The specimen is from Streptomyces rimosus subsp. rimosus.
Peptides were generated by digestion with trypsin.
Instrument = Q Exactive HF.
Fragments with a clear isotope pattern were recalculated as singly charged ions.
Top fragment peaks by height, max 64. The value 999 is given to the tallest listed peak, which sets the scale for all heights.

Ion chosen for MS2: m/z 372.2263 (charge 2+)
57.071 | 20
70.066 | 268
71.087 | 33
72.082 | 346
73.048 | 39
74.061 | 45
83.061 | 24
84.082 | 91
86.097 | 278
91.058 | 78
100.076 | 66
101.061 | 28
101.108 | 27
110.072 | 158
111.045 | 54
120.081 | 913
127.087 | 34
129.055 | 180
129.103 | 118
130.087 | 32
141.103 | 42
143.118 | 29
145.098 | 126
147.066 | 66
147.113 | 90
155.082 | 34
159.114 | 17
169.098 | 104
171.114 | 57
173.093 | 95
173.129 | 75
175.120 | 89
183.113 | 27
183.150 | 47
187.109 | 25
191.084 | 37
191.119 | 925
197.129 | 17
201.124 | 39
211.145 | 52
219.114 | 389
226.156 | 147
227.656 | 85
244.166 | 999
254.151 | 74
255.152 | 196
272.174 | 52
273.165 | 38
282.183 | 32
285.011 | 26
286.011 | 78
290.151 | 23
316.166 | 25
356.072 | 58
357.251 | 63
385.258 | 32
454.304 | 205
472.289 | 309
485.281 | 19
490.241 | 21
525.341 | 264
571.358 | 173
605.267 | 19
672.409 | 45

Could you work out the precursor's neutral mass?
Result 742.438 Da; calc: (m/z − 1.00728) × 2.

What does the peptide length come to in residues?
Its length is 7 residues.

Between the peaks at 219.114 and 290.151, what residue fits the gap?
Observed difference: 71.037. Matching residue: alanine (A). Residue mass: 71.037.

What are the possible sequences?
AFAPLPK
Est. probability: 99%
Other candidates: none

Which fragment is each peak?
244.166: y2
191.119: a2
120.081: immonium F
219.114: b2
86.097: immonium L/I
70.066: immonium P
525.341: y5
454.304: y4
226.156: y2-H2O
129.103: y1-H2O
169.098: internal AP
84.082: immonium K-NH3
147.113: y1
227.656: y4^2
357.251: y3
211.145: internal PL
183.150: internal PL-CO
672.409: y6
141.103: internal AP-CO
130.087: y1-NH3
282.183: internal APL
101.108: immonium K
316.166: internal FAP
290.151: b3

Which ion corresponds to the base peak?
The peak at m/z 244.166 is assigned to y2, which represents the last 2 residues (PK), charge 1+.

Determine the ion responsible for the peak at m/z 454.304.
That peak, m/z 454.304, is y4: the last 4 residues (PLPK), charge 1+.

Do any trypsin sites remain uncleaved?
Zero.

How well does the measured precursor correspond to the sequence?
We calculate m/z 372.2262, so the error is +0.4 ppm.